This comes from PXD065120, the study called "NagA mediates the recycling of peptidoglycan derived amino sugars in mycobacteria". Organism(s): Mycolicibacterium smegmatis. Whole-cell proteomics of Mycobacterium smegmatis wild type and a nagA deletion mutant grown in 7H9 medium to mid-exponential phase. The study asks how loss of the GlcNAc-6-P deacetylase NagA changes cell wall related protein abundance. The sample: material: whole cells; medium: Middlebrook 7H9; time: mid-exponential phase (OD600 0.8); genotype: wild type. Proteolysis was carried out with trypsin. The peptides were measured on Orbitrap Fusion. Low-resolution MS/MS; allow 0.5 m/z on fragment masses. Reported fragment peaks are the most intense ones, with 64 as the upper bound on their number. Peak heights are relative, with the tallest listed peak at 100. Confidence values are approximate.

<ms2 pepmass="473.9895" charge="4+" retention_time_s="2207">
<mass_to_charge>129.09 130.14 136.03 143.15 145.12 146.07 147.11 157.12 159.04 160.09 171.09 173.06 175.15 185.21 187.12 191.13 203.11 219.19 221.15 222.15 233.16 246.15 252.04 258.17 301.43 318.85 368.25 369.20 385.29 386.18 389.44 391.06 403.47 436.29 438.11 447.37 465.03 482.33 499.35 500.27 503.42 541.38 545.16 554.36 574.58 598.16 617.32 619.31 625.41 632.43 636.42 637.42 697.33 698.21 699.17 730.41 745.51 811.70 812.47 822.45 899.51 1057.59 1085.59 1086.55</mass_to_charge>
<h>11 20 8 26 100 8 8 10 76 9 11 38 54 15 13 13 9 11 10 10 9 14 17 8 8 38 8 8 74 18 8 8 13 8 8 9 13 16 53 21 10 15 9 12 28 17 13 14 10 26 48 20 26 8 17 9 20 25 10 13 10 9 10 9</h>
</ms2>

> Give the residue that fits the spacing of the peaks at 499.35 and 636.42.
The distance between the peaks is 137.07, which fits the residue mass of histidine (H), 137.06.

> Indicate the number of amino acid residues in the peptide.
Residues: 16.

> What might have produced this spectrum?
TAVNDRPDTTWHNPLR (0.99)

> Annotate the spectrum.
y1 +R at 175.15; y3 +PL at 385.29; y4 +N at 499.35; y5 +H at 636.42; y5^2 at 318.85; y6 +W at 822.45; y13^2 at 811.70; y14^3 +V at 574.58; b2 +TA at 173.06; y1-H2O at 157.12; y4-NH3 at 482.33; a2 at 145.12; b4-H2O or y3-NH3 at 368.25; Imm-W at 159.04; y4 isotope at 500.27; y5 isotope at 637.42

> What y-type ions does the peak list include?
y1, y3, y4, y5, y6, y13 and y14.